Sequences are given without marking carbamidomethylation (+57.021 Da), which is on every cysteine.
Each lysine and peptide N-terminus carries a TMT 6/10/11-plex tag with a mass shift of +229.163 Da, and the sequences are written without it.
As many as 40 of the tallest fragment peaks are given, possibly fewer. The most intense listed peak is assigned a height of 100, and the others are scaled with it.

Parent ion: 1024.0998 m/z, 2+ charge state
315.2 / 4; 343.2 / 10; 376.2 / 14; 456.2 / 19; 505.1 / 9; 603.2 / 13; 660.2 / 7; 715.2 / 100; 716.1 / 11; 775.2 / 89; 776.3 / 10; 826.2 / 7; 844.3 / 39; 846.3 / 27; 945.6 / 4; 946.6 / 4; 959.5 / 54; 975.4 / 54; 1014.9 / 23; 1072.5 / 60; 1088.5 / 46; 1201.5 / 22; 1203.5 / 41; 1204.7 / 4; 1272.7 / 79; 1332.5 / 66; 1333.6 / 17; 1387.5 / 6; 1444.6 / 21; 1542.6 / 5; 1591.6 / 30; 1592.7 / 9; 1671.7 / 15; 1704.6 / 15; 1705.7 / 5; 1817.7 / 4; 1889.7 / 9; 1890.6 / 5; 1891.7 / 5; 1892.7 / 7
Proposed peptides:
* LIFGDALLMEPLEK, secure, 99%
Molecular formula: C90[13C]8H161N17[15N]2O25S | Calculated mass: 2046.1841 Da | Observed mass: 2046.185 Da | Stretches of unproven order: P11-L12
Annotated peaks: 315.2 is a1, 343.2 is b1, 376.2 is y1, 456.2 is b2, 505.1 is y2, 603.2 is b3, 660.2 is b4, 715.2 is y4, 716.1 is y4 13C, 775.2 is b5, 776.3 is b5 13C, 826.2 is y5-H2O, 844.3 is y5, 846.3 is b6, 959.5 is b7, 975.4 is y6, 1014.9 is prec-H2O²⁺, 1072.5 is b8, 1088.5 is y7, 1201.5 is y8, 1203.5 is b9, 1272.7 is y9, 1332.5 is b10, 1333.6 is b10 13C, 1387.5 is y10, 1444.6 is y11, 1542.6 is b12, 1591.6 is y12, 1592.7 is y12 13C, 1671.7 is b13, 1704.6 is y13, 1705.7 is y13 13C

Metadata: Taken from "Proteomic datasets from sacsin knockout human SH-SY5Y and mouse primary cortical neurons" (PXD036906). The material is from Mus musculus. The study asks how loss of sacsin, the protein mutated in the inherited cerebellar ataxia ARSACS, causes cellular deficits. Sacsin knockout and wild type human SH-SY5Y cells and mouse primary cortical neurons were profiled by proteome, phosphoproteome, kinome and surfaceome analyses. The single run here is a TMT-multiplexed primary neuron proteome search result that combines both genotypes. Digestion protease: trypsin. Precursors were fragmented using CID. Low-resolution MS/MS; allow 0.5 m/z on fragment masses.